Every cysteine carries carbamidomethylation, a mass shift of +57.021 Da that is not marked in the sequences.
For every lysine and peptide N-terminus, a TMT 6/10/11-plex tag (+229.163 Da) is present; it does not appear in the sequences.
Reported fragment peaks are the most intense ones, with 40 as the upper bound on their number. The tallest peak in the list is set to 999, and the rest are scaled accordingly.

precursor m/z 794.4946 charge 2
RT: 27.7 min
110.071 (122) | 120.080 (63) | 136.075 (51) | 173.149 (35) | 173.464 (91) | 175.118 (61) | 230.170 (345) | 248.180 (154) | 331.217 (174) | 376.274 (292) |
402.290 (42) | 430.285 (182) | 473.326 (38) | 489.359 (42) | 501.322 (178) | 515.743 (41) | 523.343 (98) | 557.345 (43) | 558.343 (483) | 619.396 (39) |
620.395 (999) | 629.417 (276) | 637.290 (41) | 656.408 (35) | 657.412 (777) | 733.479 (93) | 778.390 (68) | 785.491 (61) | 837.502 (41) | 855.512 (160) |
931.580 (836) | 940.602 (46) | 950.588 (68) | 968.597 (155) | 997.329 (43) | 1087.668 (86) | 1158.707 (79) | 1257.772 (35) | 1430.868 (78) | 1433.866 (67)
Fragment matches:
ion	m/z
y1 +K	376.274
y2 +F	523.343
y3 +P	620.395
y4 +I	733.479
y6 +PT	931.580
y8 +GV	1087.668
y9 +A	1158.707
y10 +V	1257.772
b1 +T	331.217
b2 +V	430.285
b3 +A	501.322
b4 +G	558.343
b5 +V	657.412
b7 +PT	855.512
b8 +I	968.597
b7-H2O	837.502
b8-H2O	950.588
a2	402.290
a3	473.326
a5	629.417
a8	940.602
precursor-H2O²⁺	785.491
immonium F	120.080
tag ion	230.170
Peptide call: TVAGVPTIPFK
Probability correct: 99%
Mods: only the fixed ones | Elemental formula: C70[13C]8H128N14[15N]2O18 | Explained intensity: 85% | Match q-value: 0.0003 | Protein's organism: Chaetomium thermophilum | Observed mass: 1586.975 Da

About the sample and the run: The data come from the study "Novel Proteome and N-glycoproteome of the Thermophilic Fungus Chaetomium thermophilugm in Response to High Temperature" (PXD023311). Sampled organism(s): Thermochaetoides thermophila. Experimental condition: strain: CGMCC 3.17990; material: mycelium; medium: CCM medium; time: 3 days growth; temperature: 30, 50 and 55 °C mixed in one TMT set; fraction: 11. enzyme=trypsin. Mass spectrometer: Q Exactive Plus. Fragmentation method: HCD.